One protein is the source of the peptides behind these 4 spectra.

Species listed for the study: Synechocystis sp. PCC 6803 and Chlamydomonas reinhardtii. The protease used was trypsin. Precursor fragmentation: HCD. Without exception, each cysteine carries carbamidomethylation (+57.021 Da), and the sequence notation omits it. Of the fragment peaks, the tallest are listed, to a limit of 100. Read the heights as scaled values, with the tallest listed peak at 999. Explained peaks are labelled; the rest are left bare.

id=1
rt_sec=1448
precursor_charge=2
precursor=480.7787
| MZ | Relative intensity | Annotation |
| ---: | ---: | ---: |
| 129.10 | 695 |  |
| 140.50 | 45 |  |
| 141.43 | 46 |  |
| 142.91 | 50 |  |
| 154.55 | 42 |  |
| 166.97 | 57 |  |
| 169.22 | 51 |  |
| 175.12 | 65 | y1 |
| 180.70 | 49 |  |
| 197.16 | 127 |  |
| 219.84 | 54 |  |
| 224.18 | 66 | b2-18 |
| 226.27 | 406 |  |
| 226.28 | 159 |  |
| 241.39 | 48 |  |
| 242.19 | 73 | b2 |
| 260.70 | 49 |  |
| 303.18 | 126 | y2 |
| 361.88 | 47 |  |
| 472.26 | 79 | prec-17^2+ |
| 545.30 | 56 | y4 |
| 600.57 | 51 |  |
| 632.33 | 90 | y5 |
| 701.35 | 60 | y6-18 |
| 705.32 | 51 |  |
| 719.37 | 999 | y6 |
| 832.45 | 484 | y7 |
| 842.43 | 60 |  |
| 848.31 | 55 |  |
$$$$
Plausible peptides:
- KLSSLEQR (99%)

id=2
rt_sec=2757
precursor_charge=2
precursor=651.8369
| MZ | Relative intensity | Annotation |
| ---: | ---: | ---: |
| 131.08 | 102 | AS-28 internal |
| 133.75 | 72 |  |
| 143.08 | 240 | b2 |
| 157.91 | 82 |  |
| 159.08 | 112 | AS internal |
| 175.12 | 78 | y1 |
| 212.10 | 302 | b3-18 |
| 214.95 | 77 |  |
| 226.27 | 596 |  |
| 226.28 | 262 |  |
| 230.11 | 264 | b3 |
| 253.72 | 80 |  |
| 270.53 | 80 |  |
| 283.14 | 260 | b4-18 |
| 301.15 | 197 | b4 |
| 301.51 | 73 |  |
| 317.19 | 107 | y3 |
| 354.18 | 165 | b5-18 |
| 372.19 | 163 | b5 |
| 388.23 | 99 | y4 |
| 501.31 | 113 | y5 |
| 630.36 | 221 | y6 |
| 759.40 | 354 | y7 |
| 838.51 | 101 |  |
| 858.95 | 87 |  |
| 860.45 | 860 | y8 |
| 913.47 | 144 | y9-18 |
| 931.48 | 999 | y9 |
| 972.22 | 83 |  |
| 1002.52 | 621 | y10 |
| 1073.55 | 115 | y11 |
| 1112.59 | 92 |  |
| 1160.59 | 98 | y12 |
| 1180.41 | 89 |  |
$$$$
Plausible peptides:
- AASAAATEELAAAR (99%)

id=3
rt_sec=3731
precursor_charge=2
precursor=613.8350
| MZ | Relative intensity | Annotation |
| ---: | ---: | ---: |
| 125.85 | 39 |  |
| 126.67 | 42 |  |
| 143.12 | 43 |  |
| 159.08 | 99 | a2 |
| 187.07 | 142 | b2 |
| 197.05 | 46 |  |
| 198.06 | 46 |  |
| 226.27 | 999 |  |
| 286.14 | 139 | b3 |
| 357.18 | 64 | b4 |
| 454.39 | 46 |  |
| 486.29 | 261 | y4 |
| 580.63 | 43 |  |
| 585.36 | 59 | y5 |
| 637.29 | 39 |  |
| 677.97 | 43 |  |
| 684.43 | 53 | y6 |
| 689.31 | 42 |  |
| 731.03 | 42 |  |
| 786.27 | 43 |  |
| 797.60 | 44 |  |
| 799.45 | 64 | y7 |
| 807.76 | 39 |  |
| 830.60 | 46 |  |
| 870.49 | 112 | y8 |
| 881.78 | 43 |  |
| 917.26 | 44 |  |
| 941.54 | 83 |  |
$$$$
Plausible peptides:
- GEVAADVVPLEK (99%)

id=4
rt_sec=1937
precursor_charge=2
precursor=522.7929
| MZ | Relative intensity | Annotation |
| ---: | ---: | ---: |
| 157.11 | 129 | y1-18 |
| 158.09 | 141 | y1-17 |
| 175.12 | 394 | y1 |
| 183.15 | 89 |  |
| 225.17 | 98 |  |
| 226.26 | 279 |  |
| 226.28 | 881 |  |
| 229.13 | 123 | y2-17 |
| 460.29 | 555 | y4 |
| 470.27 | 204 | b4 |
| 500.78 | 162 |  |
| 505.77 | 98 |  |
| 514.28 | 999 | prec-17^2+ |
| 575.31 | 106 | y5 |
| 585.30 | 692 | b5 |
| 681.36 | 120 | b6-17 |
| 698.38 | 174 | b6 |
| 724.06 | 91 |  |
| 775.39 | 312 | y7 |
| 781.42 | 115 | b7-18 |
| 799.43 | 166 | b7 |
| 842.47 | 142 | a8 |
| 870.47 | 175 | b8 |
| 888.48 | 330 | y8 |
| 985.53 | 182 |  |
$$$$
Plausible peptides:
- RLAEDLTAR (99%)

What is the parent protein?
Uncharacterized protein (CHLRE_18g749797v5, A0A2K3CNK3, Chlamydomonas reinhardtii).